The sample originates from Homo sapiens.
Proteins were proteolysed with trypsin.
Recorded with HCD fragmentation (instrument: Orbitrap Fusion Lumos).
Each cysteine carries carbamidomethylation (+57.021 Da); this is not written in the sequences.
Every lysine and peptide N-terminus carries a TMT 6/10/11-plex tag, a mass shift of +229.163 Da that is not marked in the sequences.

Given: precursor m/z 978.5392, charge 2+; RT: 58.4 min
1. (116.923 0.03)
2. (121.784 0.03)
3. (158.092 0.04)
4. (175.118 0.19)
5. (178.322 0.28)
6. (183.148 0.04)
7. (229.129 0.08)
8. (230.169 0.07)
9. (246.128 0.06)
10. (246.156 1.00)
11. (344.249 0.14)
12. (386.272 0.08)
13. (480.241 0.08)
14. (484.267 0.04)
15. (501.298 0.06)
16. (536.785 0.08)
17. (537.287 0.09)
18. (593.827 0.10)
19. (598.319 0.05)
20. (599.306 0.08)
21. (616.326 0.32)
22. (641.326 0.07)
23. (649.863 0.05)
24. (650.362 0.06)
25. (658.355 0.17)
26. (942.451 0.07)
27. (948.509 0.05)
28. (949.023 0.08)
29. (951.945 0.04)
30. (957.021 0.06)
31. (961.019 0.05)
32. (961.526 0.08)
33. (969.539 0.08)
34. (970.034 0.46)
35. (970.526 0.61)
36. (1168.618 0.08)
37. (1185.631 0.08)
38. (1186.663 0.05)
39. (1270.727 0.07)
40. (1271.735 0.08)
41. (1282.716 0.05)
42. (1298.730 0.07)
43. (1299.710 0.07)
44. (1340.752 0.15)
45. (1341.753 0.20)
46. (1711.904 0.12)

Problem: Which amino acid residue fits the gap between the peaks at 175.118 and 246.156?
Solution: Gap: 71.038 | Match: alanine (A) | Residue mass: 71.037

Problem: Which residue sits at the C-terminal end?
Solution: R, that is, arginine.

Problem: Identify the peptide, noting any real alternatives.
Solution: RDDGTGQLLLPLSDAR
Estimated confidence: confident, 99%

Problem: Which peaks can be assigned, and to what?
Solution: y1-NH3 (158.092) | y1 (175.118) | y2-NH3 (229.129) | tag ion (230.169) | y2 (246.156) | b1 (386.272) | b2-NH3 (484.267) | b2 (501.298) | b8 2+ (536.785) | b8 2+ M+1 (537.287) | b3-H2O (598.319) | b3-NH3 (599.306) | b3 (616.326) | y6-NH3 (641.326) | b10 2+ (649.863) | b10 2+ M+1 (650.362) | y6 (658.355) | b7-NH3 (942.451) | precursor-H2O 2+ (969.539) | precursor-NH3 2+ (970.034) | b9-NH3 (1168.618) | b9 (1185.631) | a10 (1270.727) | a10 M+1 (1271.735) | b10 (1298.730) | y13 (1340.752) | y13 M+1 (1341.753)